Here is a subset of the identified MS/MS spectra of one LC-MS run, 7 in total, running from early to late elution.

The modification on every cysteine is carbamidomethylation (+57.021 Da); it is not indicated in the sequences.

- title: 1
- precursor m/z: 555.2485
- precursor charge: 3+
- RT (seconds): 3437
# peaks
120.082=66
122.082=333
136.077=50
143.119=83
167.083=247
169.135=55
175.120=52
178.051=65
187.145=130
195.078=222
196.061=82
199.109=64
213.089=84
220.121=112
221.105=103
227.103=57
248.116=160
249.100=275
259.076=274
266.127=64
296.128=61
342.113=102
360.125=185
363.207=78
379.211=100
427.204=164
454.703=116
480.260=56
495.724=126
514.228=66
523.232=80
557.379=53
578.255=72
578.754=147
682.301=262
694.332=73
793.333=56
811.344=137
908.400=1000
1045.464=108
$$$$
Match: EM[+15.9949]TIQHPESCYRP (0.90)
Elemental formula: C69H106N20O24S2
Mass error: +6.4 ppm
Explained intensity: 57%
Peak labels: immonium Y = 136.077; PE-CO internal = 199.109; b2-CH4SO+ = 213.089; PE internal = 227.103; b2-H2O+ = 259.076; QH internal = 266.127; b3-H2O+ = 360.125; IQH internal = 379.211; b7++ = 427.204; y7++ = 454.703; TIQH internal = 480.260; y8-H2O++ = 514.228; y8++ = 523.232; y9-H2O++ = 578.255; y9-NH3++ = 578.754; y5+ = 682.301; y11++ = 694.332; y6-H2O+ = 793.333; y6+ = 811.344; y7+ = 908.400; y8+ = 1045.464

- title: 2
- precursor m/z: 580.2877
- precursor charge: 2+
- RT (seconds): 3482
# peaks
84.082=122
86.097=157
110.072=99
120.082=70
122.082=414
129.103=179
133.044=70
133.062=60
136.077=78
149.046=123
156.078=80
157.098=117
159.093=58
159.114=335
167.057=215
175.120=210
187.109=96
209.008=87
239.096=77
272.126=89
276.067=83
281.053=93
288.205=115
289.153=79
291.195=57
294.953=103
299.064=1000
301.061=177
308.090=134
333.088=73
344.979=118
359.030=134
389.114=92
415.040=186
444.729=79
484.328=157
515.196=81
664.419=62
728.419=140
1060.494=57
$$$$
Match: VGDCM[+15.9949]PPVLR (0.99)
Elemental formula: C48H82N14O15S2
Mass error: +7.1 ppm
Explained intensity: 29%
Peak labels: immonium L/I = 86.097; a2+ = 129.103; immonium C(cam) = 133.044; b2+ = 157.098; y1+ = 175.120; b3+ = 272.126; y2+ = 288.205; y5++ = 291.195; GDC internal = 333.088; y7++ = 444.729; y4+ = 484.328; b5-CH4SO+ = 515.196; y6-CH4SO+ = 664.419; y6+ = 728.419; y9+ = 1060.494

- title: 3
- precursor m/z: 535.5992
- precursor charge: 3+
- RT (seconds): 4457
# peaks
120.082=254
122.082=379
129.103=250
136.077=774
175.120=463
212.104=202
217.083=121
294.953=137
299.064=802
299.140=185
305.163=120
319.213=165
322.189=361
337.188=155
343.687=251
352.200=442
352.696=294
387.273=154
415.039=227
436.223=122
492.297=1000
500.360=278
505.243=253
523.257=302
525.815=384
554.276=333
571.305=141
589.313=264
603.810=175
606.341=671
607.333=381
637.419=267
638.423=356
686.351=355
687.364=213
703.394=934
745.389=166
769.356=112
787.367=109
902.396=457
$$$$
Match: KGSYSYTDPNGIFR (0.99)
Elemental formula: C72H105N19O23
Mass error: +7.9 ppm
Explained intensity: 55%
Protein's organism: Ixodes scapularis
Peak labels: immonium F = 120.082; immonium Y = 136.077; y1+ = 175.120; PN internal = 212.104; TD internal = 217.083; y2-NH3+ = 305.163; y2+ = 322.189; y6-NH3++ = 343.687; y6++ = 352.200; b4+ = 436.223; y4+ = 492.297; b5-H2O+ = 505.243; b5+ = 523.257; y5-NH3+ = 589.313; y5+ = 606.341; y6+ = 703.394; b7-H2O+ = 769.356; b7+ = 787.367; b8+ = 902.396

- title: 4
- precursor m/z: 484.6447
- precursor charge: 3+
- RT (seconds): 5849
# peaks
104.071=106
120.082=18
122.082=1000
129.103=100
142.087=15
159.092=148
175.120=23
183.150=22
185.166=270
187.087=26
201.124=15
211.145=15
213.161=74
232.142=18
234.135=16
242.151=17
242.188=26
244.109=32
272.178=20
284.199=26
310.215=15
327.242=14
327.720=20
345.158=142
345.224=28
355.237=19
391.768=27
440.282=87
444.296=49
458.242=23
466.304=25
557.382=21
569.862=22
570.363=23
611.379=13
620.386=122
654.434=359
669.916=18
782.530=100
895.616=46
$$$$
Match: LVTGWIKPIVIGR (0.99)
Elemental formula: C70H118N18O15
Mass error: +6.8 ppm
Explained intensity: 53%
Protein's organism: Ixodes scapularis
Peak labels: immonium W = 159.092; y1+ = 175.120; PI-CO internal = 183.150; a2+ = 185.166; VT internal = 201.124; PI internal = 211.145; b2+ = 213.161; y2+ = 232.142; IK internal = 242.188; GW internal = 244.109; PIV internal = 310.215; y6++ = 327.720; TGW internal = 345.158; y3+ = 345.224; y7++ = 391.768; y4+ = 444.296; TGWI internal = 458.242; y5+ = 557.382; y10++ = 569.862; y10++ isotope = 570.363; y11-H2O++ = 611.379; y11++ = 620.386; y6+ = 654.434; y12++ = 669.916; y7+ = 782.530; y8+ = 895.616

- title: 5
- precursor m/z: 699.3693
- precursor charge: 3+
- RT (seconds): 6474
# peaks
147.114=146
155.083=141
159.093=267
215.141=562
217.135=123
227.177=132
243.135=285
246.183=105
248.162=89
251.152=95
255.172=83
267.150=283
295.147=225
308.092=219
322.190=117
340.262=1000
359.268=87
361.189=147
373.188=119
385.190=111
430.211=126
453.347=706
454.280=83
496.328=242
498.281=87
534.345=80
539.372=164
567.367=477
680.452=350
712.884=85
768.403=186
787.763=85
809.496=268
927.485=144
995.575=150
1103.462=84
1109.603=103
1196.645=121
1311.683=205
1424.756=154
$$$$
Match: IEGPFQLDSNWELAHLVK (0.99)
Elemental formula: C97H146N24O28
Mass error: +5.8 ppm
Explained intensity: 55%
Peak labels: y1+ = 147.114; GP internal = 155.083; immonium W = 159.093; a2+ = 215.141; b2+ = 243.135; y2+ = 246.183; HL internal = 251.152; LAH internal = 322.190; y3+ = 359.268; PFQ internal = 373.188; GPFQ internal = 430.211; y4+ = 496.328; y5+ = 567.367; y6+ = 680.452; y12++ = 712.884; b7-NH3+ = 768.403; y7+ = 809.496; y16++ = 927.485; y8+ = 995.575; y9+ = 1109.603; y10+ = 1196.645; y11+ = 1311.683; y12+ = 1424.756

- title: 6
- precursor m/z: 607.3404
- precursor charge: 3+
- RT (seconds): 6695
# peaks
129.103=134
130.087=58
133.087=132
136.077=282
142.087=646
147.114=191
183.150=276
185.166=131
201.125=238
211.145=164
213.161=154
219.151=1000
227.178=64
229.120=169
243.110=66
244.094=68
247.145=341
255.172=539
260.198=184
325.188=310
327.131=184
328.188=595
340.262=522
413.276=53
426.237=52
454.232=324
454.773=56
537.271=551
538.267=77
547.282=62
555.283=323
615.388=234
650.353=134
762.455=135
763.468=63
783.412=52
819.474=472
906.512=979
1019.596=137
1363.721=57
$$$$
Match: FVPINETISGFNQILK (0.99)
Elemental formula: C85H134N20O24
Mass error: +6.2 ppm
Explained intensity: 48%
Protein's organism: Ixodes scapularis
Peak labels: y1-H2O+ = 129.103; y1-NH3+ = 130.087; y1+ = 147.114; a2+ = 219.151; b2+ = 247.145; y2+ = 260.198; PIN internal = 325.188; PINE internal = 454.232; PINET internal = 555.283; y5+ = 615.388; y6+ = 762.455; b7-H2O+ = 783.412; y7+ = 819.474; y8+ = 906.512; y9+ = 1019.596; y12+ = 1363.721

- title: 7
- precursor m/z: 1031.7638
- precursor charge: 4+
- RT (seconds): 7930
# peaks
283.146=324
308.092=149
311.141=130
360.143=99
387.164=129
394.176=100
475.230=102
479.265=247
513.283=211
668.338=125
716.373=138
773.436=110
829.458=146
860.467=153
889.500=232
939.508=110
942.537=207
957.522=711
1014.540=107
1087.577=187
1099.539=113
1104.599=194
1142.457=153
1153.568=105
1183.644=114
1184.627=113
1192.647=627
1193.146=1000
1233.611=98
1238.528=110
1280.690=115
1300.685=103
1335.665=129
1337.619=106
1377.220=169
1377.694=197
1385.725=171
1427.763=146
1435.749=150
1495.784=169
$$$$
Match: FYTEEGNWDLVGNNTPIFFIRDPFFFPSFIHTQK (0.90)
Elemental formula: C199H271N45O52
Mass error: +7.7 ppm
Explained intensity: 67%
Protein's organism: Ixodes scapularis
Peak labels: a2+ = 283.146; b2+ = 311.141; TEE internal = 360.143; GNNT internal = 387.164; b3-H2O+ = 394.176; y8++ = 479.265; y4+ = 513.283; y6+ = 773.436; y7+ = 860.467; y8-H2O+ = 939.508; y8+ = 957.522; y17++ = 1087.577; y9+ = 1104.599; b9+ = 1142.457; y19-H2O++ = 1183.644; y19++ = 1192.647; y19++ isotope = 1193.146; b10-NH3+ = 1238.528; y23-NH3++ = 1377.220; y23++ = 1385.725; y12+ = 1495.784

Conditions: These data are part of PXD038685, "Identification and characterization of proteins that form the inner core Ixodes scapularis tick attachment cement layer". Organisms in this study: Ixodes scapularis and Oryctolagus cuniculus. The sample was digested using trypsin. The measurements were made on Q Exactive HF.